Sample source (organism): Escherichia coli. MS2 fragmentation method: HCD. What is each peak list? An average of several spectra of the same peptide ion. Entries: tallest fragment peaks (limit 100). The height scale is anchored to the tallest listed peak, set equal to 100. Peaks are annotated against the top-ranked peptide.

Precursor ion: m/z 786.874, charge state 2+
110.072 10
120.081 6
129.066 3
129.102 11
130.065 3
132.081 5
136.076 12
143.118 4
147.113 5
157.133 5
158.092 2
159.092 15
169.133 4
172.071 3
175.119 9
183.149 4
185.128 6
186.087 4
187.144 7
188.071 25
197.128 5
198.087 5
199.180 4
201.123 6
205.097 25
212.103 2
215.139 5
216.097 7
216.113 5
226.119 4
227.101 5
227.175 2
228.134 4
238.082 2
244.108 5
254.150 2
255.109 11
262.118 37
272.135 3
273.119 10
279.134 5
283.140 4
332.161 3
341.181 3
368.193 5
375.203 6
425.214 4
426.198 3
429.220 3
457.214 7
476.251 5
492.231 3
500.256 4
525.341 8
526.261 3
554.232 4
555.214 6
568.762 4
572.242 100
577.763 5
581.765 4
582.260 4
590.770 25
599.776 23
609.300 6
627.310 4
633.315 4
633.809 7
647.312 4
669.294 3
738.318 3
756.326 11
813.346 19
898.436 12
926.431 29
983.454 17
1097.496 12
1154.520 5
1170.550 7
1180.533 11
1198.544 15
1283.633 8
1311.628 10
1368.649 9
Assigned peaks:
205.097	y1 +W
262.118	y2 +G
375.203	y3 +L
476.251	y4 +T
647.312	y6 +GN
272.135	b2 +RD
457.214	b4 +NA
572.242	b5 +D
669.294	b6 +P
756.326	b7 +S
813.346	b8 +G
926.431	b9 +L
983.454	b10 +G
492.231	b10++
1097.496	b11 +N
1198.544	b12 +T
599.776	b12++
1311.628	b13 +L
1368.649	b14 +G
244.108	y2-H2O
1170.550	y12-NH3
255.109	b2-NH3
554.232	b5-H2O
555.214	b5-NH3
738.318	b7-H2O
1180.533	b12-H2O
590.770	b12-H2O++
429.220	a4
898.436	a9
1283.633	a13
158.092	internal-NA-CO
172.071	internal-GN
186.087	internal-NA
187.144	internal-TL-CO
197.128	internal-TL-H2O
198.087	internal-NT-H2O
215.139	internal-TL
216.097	internal-NT
228.134	internal-GLG
273.119	internal-GNT
526.261	internal-PSGLGN
159.092	imm. W
Proposed sequence: RDNADPSGLGNTLGW
Match probability: 0.99
Alternative assignments: nothing close
Molecular formula: C66H101N21O24 | Calculated mass: 1571.7328 Da | Matched intensity: 69% | Bonds covered: 12 of 14 | From protein: Formate dehydrogenase-O major subunit (fdoG, P32176) | Residues: 754-768 | Protein's organism: Escherichia coli | Order not fixed by the main ion series: R1-D2, N3-A4